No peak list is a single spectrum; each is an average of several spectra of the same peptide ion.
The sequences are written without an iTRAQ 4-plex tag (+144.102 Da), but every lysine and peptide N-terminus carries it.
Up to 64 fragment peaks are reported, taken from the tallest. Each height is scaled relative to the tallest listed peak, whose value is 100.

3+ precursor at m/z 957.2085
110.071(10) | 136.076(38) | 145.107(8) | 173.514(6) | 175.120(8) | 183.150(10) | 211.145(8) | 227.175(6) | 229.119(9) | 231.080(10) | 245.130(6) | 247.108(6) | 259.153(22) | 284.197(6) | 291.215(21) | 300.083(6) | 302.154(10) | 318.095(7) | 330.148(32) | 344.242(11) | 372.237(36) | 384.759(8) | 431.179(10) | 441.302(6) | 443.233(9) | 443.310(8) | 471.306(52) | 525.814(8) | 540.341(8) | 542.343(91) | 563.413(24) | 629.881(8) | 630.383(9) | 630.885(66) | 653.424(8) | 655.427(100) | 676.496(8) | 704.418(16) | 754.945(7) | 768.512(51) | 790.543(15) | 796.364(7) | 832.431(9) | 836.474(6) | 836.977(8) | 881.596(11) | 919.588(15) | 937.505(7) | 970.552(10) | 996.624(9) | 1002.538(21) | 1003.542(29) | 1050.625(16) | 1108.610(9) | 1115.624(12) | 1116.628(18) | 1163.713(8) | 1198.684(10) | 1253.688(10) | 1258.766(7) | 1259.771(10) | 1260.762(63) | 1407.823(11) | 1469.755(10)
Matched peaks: imm Y at 136.076, intact tag at 145.107, internal PL-CO at 183.150, internal PL at 211.145, internal LI at 227.175, internal ID at 229.119, internal FP at 245.130, b1+ at 259.153, internal IVA at 284.197, y1+ at 291.215, internal DSD-H2O at 300.083, internal DSD at 318.095, a2+ at 344.242, b2+ at 372.237, internal IDSD at 431.179, a3+ at 443.310, b3+ at 471.306, y6++ at 525.814, b4+ at 542.343, y2+ at 563.413, y8++ at 630.885, b5+ at 655.427, y3+ at 676.496, y9++ at 704.418, y10++ at 754.945, b6+ at 768.512, y4+ at 790.543, y11++ at 836.474, y11++ 13C at 836.977, b7+ at 881.596, y5+ at 919.588, y13++ at 937.505, b8+ at 996.624, y6+ at 1050.625, y7+ at 1163.713, b10+ at 1198.684, y8+ at 1260.762, y9+ at 1407.823
Match: NIVALIIDSDYTFPLMENIKK - 99%
Molecular formula: C124[13C]9H217N28[15N]3O36S | Theoretical neutral mass: 2868.6036 Da | Cleavages seen: 19 of 20

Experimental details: Sample organism: Plasmodium falciparum. The data were collected using HCD fragmentation.